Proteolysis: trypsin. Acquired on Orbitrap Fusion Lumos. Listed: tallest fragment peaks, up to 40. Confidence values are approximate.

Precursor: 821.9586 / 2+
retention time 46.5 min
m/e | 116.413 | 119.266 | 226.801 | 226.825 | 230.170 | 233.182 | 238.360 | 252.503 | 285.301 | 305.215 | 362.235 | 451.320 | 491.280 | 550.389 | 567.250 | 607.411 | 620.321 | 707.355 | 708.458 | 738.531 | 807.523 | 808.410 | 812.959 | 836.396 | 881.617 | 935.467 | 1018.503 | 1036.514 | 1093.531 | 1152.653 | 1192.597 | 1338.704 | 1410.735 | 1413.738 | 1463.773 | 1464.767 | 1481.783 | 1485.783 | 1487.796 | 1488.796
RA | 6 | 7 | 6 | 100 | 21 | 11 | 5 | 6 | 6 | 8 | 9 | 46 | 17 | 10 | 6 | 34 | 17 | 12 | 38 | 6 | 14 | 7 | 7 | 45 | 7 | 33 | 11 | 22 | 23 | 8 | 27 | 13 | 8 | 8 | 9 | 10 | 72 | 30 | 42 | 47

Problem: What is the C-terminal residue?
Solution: Lysine (K)

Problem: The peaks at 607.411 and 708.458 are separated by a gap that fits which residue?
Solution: The step is 101.047; threonine (T) has residue mass 101.048 and matches it.

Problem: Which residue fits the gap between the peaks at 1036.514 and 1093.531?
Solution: The spacing of 57.017 matches glycine (G), whose residue mass is 57.021.

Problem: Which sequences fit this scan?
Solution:
  [+304.2071]-GQ[+0.9840]ESEVTGVK[+304.2071] (0.99)

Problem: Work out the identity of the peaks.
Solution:
451.320 y1
836.396 b5
708.458 y4
607.411 y3
935.467 b6
1192.597 b9
1093.531 b8
1036.514 b7
620.321 b3
491.280 b2
807.523 y5
707.355 b4
1018.503 b7-H2O
550.389 y2
362.235 b1
1152.653 y8
305.215 intact tag
812.959 prec-H2O²⁺